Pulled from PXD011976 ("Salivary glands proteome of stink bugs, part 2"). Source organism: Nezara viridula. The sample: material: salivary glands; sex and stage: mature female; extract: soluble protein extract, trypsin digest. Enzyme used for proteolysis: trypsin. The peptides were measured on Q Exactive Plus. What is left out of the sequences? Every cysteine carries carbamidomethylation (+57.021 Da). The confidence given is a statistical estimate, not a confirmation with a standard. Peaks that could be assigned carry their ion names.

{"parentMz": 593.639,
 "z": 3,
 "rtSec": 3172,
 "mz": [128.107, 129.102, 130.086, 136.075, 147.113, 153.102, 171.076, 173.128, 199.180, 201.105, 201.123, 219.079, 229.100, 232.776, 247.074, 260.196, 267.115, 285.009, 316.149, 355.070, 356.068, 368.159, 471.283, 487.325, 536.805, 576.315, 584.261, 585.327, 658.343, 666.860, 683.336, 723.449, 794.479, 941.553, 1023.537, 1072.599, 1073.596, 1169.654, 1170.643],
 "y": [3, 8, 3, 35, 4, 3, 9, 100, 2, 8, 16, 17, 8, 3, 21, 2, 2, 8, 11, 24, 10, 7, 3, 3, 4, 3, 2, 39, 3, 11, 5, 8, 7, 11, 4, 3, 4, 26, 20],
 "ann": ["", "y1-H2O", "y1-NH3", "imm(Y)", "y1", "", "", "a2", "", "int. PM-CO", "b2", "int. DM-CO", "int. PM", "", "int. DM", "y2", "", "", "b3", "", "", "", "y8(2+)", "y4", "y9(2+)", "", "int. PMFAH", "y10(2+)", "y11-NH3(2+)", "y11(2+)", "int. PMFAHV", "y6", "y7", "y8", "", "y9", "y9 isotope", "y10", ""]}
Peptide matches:
- TVDMYPMFAHVLNLK: high
Modifications: none
Theoretical neutral mass: 1777.8895 Da
Matched intensity: 79%
Bonds covered: 11 of 14